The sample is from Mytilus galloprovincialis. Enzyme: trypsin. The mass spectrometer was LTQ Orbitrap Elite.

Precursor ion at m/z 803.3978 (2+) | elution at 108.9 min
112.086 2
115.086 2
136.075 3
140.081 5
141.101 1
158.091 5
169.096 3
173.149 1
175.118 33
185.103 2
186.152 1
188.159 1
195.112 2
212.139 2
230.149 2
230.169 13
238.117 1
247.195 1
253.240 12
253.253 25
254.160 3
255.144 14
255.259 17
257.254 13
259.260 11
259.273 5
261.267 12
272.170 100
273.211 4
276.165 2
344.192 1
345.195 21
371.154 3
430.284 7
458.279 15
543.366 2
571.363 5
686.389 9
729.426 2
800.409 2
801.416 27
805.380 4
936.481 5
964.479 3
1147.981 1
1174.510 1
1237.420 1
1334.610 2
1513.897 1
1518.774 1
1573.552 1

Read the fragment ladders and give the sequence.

The 2+ precursor ion, m/z 803.3978, has neutral mass 1604.781 Da.

y-ion ladder, read starting at the C-terminus, from H2O plus a proton (19.018):
y1 175.118: +156.100 = R
y2 272.170: +97.052 = P
y ion 805.380: +533.210 = a gap that this step does not resolve
Delta (MH+ - last y): 800.41 = a gap that this step does not resolve

b series, read from the N-terminus, starting from a proton (1.007):
b1 345.195: +344.188 = D with the terminal +229.16
b2 458.279: +113.084 = L/I
b3 571.363: +113.084 = L/I
b4 686.389: +115.026 = D
b5 801.416: +115.027 = D
b6 964.479: +163.063 = Y

Between the cleavages of b 964.479 and y 272.170, by the precursor mass: 370.15 = a gap that this step does not resolve

So far the sequence reads (+229.16)-DLLDDY[gap 370.15]PR, with masses in place of the unread parts. Read L as L or I.

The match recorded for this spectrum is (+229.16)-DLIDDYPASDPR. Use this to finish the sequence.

370.15: PASD, 370.149 by calculation
Its calculated mass is 1604.789 Da, and the precursor gives 1604.781.

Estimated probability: 0.99
Interpreted peaks: 272.17 -> y2, 175.12 -> y1, 801.42 -> b5, 345.20 -> b1, 458.28 -> b2, 255.14 -> y2-NH3, 230.17 -> whole tag, 686.39 -> b4, 430.28 -> a2, 571.36 -> b3, 158.09 -> y1-NH3, 936.48 -> a6, 805.38 -> y7, 964.48 -> b6, 371.15 -> int. PASD, 254.16 -> y2-H2O, 136.08 -> immonium Y, 169.10 -> int. PA, 112.09 -> immonium R-NH3, 543.37 -> a3, 141.10 -> int. PA-CO